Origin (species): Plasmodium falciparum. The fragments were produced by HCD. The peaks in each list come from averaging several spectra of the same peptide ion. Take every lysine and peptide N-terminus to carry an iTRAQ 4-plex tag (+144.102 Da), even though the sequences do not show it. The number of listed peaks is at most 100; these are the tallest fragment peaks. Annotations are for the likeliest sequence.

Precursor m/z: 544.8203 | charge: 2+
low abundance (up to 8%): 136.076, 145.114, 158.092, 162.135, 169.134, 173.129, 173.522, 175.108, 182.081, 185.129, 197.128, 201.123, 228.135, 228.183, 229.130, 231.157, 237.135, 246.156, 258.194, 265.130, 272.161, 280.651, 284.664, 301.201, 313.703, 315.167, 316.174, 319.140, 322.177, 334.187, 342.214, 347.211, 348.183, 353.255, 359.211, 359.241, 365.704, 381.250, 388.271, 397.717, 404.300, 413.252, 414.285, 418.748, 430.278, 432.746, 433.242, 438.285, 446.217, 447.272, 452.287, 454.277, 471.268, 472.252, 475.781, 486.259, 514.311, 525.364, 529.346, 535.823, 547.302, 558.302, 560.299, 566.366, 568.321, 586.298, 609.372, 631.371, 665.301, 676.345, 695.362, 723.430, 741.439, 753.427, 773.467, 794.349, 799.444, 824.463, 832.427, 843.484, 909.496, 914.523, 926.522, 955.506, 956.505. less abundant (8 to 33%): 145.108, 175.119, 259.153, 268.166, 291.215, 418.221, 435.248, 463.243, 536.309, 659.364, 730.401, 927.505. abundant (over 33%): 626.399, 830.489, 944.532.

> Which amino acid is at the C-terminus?
Arginine, R.

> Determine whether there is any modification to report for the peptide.
No modification to report.

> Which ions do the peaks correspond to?
145.108 cleaved tag, 158.092 y1-17, 169.134 int. PV-28, 175.119 y1, 185.129 int. AL, 197.128 int. PV, 229.130 y2-17, 231.157 a1, 246.156 y2, 259.153 b1, 268.166 int. PVA, 313.703 y6^2, 316.174 b2, 342.214 y3-17, 359.241 y3, 381.250 int. PVAL, 413.252 y4-17, 430.278 y4, 435.248 a3, 446.217 b3-17, 452.287 int. PVALA, 463.243 b3, 529.346 y5, 536.309 precursor-17^2, 560.299 b4, 609.372 y6-17, 626.399 y6, 631.371 a5, 659.364 b5, 730.401 b6, 773.467 y7, 830.489 y8, 843.484 b7, 914.523 b8

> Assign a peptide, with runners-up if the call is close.
NGFPVALAR (prob. 99%)

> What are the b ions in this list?
b1, b2, b3, b4, b5, b6, b7 and b8.

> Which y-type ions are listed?
y1, y2, y3, y4, y5, y6, y7 and y8.